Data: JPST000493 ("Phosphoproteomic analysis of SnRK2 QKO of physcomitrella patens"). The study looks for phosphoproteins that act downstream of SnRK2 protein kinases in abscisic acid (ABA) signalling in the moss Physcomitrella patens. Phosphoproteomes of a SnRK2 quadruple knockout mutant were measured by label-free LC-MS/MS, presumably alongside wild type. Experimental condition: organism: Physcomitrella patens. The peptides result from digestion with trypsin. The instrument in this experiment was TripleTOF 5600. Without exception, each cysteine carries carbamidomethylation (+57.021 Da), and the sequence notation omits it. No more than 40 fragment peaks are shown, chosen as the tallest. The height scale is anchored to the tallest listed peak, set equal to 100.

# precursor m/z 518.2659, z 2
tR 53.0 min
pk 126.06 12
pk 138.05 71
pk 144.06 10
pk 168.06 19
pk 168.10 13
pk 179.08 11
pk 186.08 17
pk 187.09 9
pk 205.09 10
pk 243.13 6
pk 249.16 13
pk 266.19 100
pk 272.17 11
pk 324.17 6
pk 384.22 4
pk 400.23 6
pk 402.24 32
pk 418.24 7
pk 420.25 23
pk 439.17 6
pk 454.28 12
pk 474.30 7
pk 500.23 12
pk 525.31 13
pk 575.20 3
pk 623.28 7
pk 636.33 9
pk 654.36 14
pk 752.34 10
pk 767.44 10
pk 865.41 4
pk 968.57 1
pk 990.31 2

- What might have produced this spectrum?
  GILEALS[Phospho]PR
Confidence: 0.99

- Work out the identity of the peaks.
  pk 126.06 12 unassigned
pk 138.05 71 unassigned
pk 144.06 10 unassigned
pk 168.06 19 unassigned
pk 168.10 13 unassigned
pk 179.08 11 unassigned
pk 186.08 17 unassigned
pk 187.09 9 unassigned
pk 205.09 10 unassigned
pk 243.13 6 unassigned
pk 249.16 13 unassigned
pk 266.19 100 b3-H2O
pk 272.17 11 y2
pk 324.17 6 unassigned
pk 384.22 4 y7-H3PO4^2
pk 400.23 6 unassigned
pk 402.24 32 unassigned
pk 418.24 7 unassigned
pk 420.25 23 unassigned
pk 439.17 6 y3
pk 454.28 12 y4-H3PO4
pk 474.30 7 unassigned
pk 500.23 12 unassigned
pk 525.31 13 y5-H3PO4
pk 575.20 3 unassigned
pk 623.28 7 y5
pk 636.33 9 unassigned
pk 654.36 14 y6-H3PO4
pk 752.34 10 y6
pk 767.44 10 y7-H3PO4
pk 865.41 4 y7
pk 968.57 1 unassigned
pk 990.31 2 unassigned

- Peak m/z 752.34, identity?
  The ion at m/z 752.34 is y6, corresponding to the last 6 residues (EALSPR), charge 1+.